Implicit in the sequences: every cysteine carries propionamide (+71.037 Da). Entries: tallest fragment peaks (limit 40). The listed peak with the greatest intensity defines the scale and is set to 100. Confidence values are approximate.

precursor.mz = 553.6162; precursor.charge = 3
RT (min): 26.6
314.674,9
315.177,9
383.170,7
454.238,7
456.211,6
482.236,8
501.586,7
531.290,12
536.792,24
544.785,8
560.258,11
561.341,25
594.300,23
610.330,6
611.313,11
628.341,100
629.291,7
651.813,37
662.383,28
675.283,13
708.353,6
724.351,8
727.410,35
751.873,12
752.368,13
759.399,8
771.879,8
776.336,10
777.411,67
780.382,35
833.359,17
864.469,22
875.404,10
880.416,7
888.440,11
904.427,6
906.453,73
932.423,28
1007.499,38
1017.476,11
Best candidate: VGSLDN(deam)AHHVPGGGNVK
How sure: firm
Chemical formula: C70H111N23O24
Monoisotopic mass: 1657.8172 Da
Mass error: +5.7 ppm
Explained intensity: 50%
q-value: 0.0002
Protein: Microtubule-associated protein 2 (MAP2, P11137)
Position in protein: 1740-1756
Residues whose order the peaks leave open: A7-H8, G12-K17
Annotated peaks:
y7^2 314.674
internal PGGGN 383.170
internal PGGGNV 482.236
y15^3 501.586
y6 531.290
y11^2 536.792
y12^2 594.300
y7-17 611.313
y7 628.341
y13^2 651.813
y14^2 708.353
y8 727.410
y15^2 751.873
y15^2 isotope 752.368
y16^2 780.382
y9 864.469
a9 904.427
b9 932.423

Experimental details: In terms of species, the sample is from Homo sapiens. Conditions of this sample: material: cerebral cortex; clinical group: chronic traumatic encephalopathy; extract: sarkosyl-insoluble fraction. Protein cleavage by trypsin. The instrument in this experiment was timsTOF Pro.